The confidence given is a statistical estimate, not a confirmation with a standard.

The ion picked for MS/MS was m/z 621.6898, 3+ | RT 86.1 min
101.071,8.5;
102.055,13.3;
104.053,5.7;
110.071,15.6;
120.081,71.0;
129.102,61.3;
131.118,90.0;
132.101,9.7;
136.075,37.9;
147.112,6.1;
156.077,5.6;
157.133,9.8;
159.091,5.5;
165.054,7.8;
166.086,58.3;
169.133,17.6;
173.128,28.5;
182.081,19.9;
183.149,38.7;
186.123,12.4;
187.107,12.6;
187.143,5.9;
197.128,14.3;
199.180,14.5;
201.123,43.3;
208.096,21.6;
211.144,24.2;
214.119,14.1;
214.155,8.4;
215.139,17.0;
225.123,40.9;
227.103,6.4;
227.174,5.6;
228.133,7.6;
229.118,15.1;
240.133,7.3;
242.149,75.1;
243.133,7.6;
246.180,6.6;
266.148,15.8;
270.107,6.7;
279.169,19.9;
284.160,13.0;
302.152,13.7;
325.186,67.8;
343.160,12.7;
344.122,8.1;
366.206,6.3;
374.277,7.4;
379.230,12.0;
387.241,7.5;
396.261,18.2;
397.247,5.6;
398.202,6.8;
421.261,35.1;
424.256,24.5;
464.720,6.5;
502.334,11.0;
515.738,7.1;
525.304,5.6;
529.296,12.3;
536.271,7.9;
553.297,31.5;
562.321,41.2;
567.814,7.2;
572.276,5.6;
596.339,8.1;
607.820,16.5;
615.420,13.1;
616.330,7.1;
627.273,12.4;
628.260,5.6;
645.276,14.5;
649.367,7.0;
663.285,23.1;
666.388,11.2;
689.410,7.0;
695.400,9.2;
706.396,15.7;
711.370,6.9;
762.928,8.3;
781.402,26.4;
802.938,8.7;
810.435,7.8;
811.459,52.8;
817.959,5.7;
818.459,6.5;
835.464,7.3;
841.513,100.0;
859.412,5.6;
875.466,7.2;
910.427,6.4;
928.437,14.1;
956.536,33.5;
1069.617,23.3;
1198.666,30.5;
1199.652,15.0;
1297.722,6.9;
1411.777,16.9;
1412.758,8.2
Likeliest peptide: LQPLNVEIDPEIQKVK
ID confidence: very strong, 99%
Modifications: none; Calculated mass: 1862.0513 Da; Error: -2.0 ppm; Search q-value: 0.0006; Protein match: Keratin, type II cytoskeletal 1 (KRT1, P04264)
Peak assignments: 147.11: y1+; 246.18: y2+; 374.28: y3+; 502.33: y4+; 615.42: y5+; 841.51: y7+; 421.26: y7++; 956.54: y8+; 1069.62: y9+; 1198.67: y10+; 1297.72: y11+; 649.37: y11++; 1411.78: y12+; 706.40: y12++; 762.93: y13++; 811.46: y14++; 242.15: b2+; 129.10: y1-H2O+; 802.94: y14-NH3++; 225.12: b2-NH3+; 214.16: a2+; 325.19: internal PLN; 343.16: internal NVE; 424.26: internal PLNV; 553.30: internal PLNVE; 596.34: internal PEIQK; 101.07: immonium Q; 102.06: immonium E

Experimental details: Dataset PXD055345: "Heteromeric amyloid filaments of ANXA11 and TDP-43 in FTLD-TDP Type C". The sample analysed here came from Homo sapiens. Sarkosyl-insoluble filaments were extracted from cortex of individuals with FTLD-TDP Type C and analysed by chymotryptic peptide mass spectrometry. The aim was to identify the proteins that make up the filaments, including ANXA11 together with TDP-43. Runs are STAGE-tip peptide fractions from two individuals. Digestion enzyme: chymotrypsin. Mass spectrometer Q Exactive Plus, fragmentation HCD.